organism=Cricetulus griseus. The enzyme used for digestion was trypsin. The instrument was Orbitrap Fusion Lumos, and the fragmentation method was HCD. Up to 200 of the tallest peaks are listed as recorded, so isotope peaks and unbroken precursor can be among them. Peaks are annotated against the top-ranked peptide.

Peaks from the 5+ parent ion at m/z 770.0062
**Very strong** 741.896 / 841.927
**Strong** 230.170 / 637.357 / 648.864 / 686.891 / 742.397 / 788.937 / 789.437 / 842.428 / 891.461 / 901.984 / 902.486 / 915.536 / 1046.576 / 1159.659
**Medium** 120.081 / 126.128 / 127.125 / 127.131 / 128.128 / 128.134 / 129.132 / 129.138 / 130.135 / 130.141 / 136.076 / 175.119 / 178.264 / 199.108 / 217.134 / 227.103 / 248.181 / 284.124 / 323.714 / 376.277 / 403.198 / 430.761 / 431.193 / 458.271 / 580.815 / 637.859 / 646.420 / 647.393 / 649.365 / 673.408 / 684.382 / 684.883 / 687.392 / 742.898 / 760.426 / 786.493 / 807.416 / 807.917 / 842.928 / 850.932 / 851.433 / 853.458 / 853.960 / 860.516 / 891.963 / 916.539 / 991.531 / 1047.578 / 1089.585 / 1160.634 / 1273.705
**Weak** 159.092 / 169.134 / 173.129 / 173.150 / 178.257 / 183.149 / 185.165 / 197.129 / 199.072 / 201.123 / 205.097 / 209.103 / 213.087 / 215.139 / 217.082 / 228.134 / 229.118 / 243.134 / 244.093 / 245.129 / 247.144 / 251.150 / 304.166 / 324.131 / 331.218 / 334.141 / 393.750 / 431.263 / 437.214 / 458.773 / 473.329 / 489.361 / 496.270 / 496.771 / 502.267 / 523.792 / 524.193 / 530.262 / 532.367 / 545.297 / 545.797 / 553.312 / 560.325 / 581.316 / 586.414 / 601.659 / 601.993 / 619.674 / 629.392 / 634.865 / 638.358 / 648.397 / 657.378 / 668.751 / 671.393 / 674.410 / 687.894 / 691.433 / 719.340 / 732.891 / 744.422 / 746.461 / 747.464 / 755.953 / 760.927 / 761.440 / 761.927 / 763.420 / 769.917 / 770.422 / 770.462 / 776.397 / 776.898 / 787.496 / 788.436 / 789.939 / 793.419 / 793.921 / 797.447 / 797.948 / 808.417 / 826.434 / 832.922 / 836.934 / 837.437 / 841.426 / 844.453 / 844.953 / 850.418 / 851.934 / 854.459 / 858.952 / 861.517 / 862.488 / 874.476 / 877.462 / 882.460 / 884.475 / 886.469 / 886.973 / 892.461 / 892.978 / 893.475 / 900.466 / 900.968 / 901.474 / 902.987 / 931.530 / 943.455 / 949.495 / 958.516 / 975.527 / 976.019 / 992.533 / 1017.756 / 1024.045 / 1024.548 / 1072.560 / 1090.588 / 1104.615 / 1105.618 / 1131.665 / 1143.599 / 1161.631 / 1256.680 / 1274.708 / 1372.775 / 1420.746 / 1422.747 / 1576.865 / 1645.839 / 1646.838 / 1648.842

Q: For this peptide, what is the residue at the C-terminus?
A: R = arginine.

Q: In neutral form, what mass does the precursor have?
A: Taking the proton mass 1.00728 off the m/z and then multiplying by 5 gives 3844.995 Da.

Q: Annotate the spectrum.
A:
175.119	y1
646.420	y3
323.714	y3²⁺
860.516	y5
430.761	y5²⁺
1089.585	y7
545.297	y7²⁺
1160.634	y8
580.815	y8²⁺
1273.705	y9
637.357	y9²⁺
1372.775	y10
686.891	y10²⁺
760.426	y11²⁺
1576.865	y12
788.937	y12²⁺
853.458	y13²⁺
901.984	y14²⁺
601.659	y14³⁺
1024.045	y16²⁺
331.218	b1
560.325	b3
673.408	b4
786.493	b5
915.536	b6
1046.576	b7
1159.659	b8
648.864	b9²⁺
684.382	b10²⁺
741.896	b11²⁺
807.416	b12²⁺
850.932	b13²⁺
900.466	b14²⁺
629.392	y3-NH3
744.422	y4-NH3
958.516	y6-NH3
1072.560	y7-NH3
1143.599	y8-NH3
1256.680	y9-NH3
844.453	y13-H2O²⁺
892.978	y14-H2O²⁺
732.891	b11-H2O²⁺
841.927	b13-H2O²⁺
891.461	b14-H2O²⁺
1131.665	a8
169.134	int VP-CO
197.129	int VP
199.108	int PE-CO
205.097	int GF
209.103	int HA
215.139	int IE-CO
217.134	int PF-CO
227.103	int PE
243.134	int IE
245.129	int PF
247.144	int FV
251.150	int LH
284.124	int PEG
304.166	int GFV
324.131	int HAD
334.141	int EGF
431.193	int FPEG
431.263	int FVIA
437.214	int LHAD
530.262	int PEGFV
120.081	F immonium
230.170	cleaved tag
126.128	tag reporter
127.125	tag reporter
127.131	tag reporter
128.128	tag reporter
128.134	tag reporter
129.132	tag reporter
129.138	tag reporter
130.135	tag reporter
130.141	tag reporter
545.797	y7²⁺ 13C
581.316	y8²⁺ 13C
601.993	y14³⁺ 13C
637.859	y9²⁺ 13C
638.358	y9²⁺ 13C2
649.365	b9²⁺ 13C
674.410	b4 13C
684.883	b10²⁺ 13C
687.392	y10²⁺ 13C
687.894	y10²⁺ 13C2
742.397	b11²⁺ 13C
742.898	b11²⁺ 13C2
760.927	y11²⁺ 13C
787.496	b5 13C
789.437	y12²⁺ 13C
789.939	y12²⁺ 13C2
807.917	b12²⁺ 13C
808.417	b12²⁺ 13C2
842.428	b13-H2O²⁺ 13C
842.928	b13-H2O²⁺ 13C2
844.953	y13-H2O²⁺ 13C
851.433	b13²⁺ 13C
851.934	b13²⁺ 13C2
853.960	y13²⁺ 13C
854.459	y13²⁺ 13C2
861.517	y5 13C
891.963	b14-H2O²⁺ 13C
892.461	b14-H2O²⁺ 13C2
893.475	y14-H2O²⁺ 13C
900.968	b14²⁺ 13C
901.474	b14²⁺ 13C2
902.486	y14²⁺ 13C
902.987	y14²⁺ 13C2
916.539	b6 13C
1024.548	y16²⁺ 13C
1047.578	b7 13C
1090.588	y7 13C
1161.631	y8 13C
1274.708	y9 13C

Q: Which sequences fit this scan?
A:
#1 [TMT6plex]-TTQLIEMLHADMSVPFPEGFVIANDVDNK[TMT6plex]R - 99%